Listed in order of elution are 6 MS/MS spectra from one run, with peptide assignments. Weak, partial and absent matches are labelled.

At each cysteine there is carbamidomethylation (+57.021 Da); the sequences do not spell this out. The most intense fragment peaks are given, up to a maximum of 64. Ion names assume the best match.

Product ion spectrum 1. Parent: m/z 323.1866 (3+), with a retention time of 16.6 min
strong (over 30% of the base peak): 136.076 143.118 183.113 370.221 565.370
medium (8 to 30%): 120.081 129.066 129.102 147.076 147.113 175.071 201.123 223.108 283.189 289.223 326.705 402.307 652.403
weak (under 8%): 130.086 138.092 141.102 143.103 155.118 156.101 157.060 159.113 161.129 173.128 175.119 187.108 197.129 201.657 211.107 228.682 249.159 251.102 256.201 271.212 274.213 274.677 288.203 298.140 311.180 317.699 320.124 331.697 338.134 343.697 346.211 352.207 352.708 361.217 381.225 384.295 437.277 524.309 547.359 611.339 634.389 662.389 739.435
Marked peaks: 147.113: y1 | 289.223: y2 | 402.307: y3 | 201.657: y3 2+ | 565.370: y4 | 283.189: y4 2+ | 652.403: y5 | 326.705: y5 2+ | 739.435: y6 | 370.221: y6 2+ | 129.102: y1-H2O | 130.086: y1-NH3 | 271.212: y2-H2O | 384.295: y3-H2O | 547.359: y4-H2O | 274.677: y4-NH3 2+ | 634.389: y5-H2O | 317.699: y5-H2O 2+ | 361.217: y6-H2O 2+ | 211.107: b2-H2O | 298.140: b3-H2O | 201.123: a2 | 147.076: SS-CO internal | 157.060: SS-H2O internal | 159.113: VS-CO internal | 175.071: SS internal | 187.108: VS internal | 223.108: SY-CO internal | 251.102: SY internal | 256.201: LK(+14.02) internal | 320.124: SSY-H2O internal | 338.134: SSY internal | 136.076: imm. Y
Best match: EVSSYLK(+14.02)K, probable, 90%

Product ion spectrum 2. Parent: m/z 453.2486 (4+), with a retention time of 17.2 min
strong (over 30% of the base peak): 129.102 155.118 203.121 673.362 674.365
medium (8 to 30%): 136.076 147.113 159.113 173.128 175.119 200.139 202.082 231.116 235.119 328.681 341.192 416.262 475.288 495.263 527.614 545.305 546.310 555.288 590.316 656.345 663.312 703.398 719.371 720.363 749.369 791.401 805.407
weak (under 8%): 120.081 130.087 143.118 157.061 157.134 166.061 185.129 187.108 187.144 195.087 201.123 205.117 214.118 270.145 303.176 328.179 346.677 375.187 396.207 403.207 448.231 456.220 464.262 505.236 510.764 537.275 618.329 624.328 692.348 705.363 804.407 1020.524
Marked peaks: 147.113: y1 | 341.192: y3 | 456.220: y4 | 555.288: y5 | 692.348: y6 | 346.677: y6 2+ | 749.369: y7 | 375.187: y7 2+ | 1020.524: y10 | 510.764: y10 2+ | 624.328: y12 2+ | 495.263: y14 3+ | 527.614: y15 3+ | 464.262: b4 | 129.102: y1-H2O | 130.087: y1-NH3 | 187.108: y2-NH3 | 537.275: y5-H2O
Best match: TKPHVNIGTIGHVDHGK, likely, 80%; else TKPHLNVGTIGHVDHGK, unlikely, 10%

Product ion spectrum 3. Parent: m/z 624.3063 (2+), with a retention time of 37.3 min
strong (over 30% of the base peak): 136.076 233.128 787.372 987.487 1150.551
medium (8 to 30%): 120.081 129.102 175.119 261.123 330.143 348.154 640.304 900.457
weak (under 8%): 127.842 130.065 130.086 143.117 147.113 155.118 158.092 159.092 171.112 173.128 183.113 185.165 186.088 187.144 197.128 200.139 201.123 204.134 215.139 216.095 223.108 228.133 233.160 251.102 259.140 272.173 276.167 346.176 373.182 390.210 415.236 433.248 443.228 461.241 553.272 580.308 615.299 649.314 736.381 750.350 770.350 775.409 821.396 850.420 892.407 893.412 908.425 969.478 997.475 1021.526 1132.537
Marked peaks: 175.119: y1 | 276.167: y2 | 390.210: y3 | 553.272: y4 | 640.304: y5 | 787.372: y6 | 900.457: y7 | 987.487: y8 | 1150.551: y9 | 261.123: b2 | 348.154: b3 | 461.241: b4 | 158.092: y1-NH3 | 259.140: y2-NH3 | 373.182: y3-NH3 | 770.350: y6-NH3 | 969.478: y8-H2O | 1132.537: y9-H2O | 330.143: b3-H2O | 443.228: b4-H2O | 233.128: a2 | 615.299: p-H2O 2+ | 173.128: SL-CO internal | 183.113: SL-H2O internal | 201.123: SL internal | 223.108: YS-CO internal | 251.102: YS internal | 120.081: imm. F | 136.076: imm. Y
Best match: PYSLFSYNTR, confident, 99%

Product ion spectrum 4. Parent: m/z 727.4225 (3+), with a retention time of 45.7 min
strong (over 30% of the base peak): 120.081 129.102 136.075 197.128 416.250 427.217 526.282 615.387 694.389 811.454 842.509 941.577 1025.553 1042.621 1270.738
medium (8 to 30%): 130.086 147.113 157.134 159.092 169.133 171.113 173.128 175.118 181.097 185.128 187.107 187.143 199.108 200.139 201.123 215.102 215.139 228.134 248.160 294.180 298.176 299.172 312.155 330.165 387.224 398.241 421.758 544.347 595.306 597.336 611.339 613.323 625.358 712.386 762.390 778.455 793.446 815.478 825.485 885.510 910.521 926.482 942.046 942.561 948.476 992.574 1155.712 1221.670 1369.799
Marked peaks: 147.113: y1 | 842.509: y8 | 421.758: y8 2+ | 941.577: y9 | 1042.621: y10 | 1155.712: y11 | 1270.738: y12 | 1369.799: y13 | 778.455: y15 2+ | 885.510: y17 2+ | 942.046: y18 2+ | 992.574: y19 2+ | 197.128: b2 | 298.176: b3 | 526.282: b5 | 625.358: b6 | 712.386: b7 | 811.454: b8 | 910.521: b9 | 1025.553: b10 | 129.102: y1-H2O | 130.086: y1-NH3 | 615.387: y6-NH3 | 825.485: y8-NH3 | 793.446: b8-H2O | 1221.670: b12-H2O | 169.133: a2 | 171.113: PT-CO internal | 173.128: TV-CO internal | 181.097: PT-H2O internal | 187.107: VS internal | 187.143: TL-CO internal | 199.108: PT internal | 200.139: KA internal | 201.123: TV internal | 215.102: DV internal | 215.139: TL internal | 312.155: TLD-H2O internal | 330.165: TLD internal | 427.217: PTLD internal | 613.323: PTLDVS internal
Best match: VPTLDVSVVDLTVN(-17.03)LKKAASK, unlikely, 30%; else other, likely, 70%

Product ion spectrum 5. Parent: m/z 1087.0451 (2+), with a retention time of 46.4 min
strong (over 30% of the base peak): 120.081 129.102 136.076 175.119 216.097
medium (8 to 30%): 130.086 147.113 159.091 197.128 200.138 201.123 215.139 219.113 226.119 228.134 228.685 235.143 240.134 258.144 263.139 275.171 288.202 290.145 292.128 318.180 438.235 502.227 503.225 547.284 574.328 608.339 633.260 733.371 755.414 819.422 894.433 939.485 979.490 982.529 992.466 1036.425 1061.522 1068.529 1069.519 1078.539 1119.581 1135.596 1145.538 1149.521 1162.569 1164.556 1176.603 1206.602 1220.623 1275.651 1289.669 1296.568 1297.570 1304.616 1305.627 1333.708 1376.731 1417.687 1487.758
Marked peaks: 147.113: y1 | 275.171: y2 | 438.235: y3 | 608.339: y5 | 755.414: y6 | 982.529: y8 | 1119.581: y9 | 1176.603: y10 | 1376.731: y12 | 216.097: b2 | 1304.616: b12 | 1417.687: b13 | 129.102: y1-H2O | 130.086: y1-NH3 | 258.144: y2-NH3 | 1487.758: y13-NH3 | 503.225: b5-H2O | 318.180: LFG internal | 120.081: imm. F | 136.076: imm. Y | 1305.627: b12 13C
Best match: TNTGFFQSLGHNLFGLYQK with an M+1 precursor, confident, 99%

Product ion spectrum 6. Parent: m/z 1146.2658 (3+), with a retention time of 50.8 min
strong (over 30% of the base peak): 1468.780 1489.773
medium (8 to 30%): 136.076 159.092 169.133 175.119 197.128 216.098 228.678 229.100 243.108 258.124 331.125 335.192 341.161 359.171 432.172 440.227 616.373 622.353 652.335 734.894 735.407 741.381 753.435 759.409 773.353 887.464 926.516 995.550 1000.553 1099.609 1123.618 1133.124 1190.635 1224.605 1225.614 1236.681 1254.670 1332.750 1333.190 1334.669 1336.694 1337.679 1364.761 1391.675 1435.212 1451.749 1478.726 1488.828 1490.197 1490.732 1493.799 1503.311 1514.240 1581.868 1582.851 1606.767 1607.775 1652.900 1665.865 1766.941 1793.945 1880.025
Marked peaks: 622.353: y5 | 759.409: y6 | 1000.553: y8 | 1468.780: y12 | 734.894: y12 2+ | 1581.868: y13 | 1652.900: y14 | 1766.941: y15 | 1880.025: y16 | 1133.124: y20 2+ | 1503.311: y28 2+ | 216.098: b2 | 331.125: b3 | 432.172: b4 | 773.353: b7 | 1451.749: y12-NH3 | 243.108: GAN internal
Best match: TNDTPMIGTLAGANSLLNALPE(+14.02)EVIQHTFNLK, unlikely, 20%; else TNDTPMIGTLAGANSLLNALPEE(+14.02)VIQHTFNLK, unlikely, 20%; else other, possible, 60%

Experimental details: The proteins were cleaved with trypsin. Spectra from Q Exactive HF, fragmentation method HCD.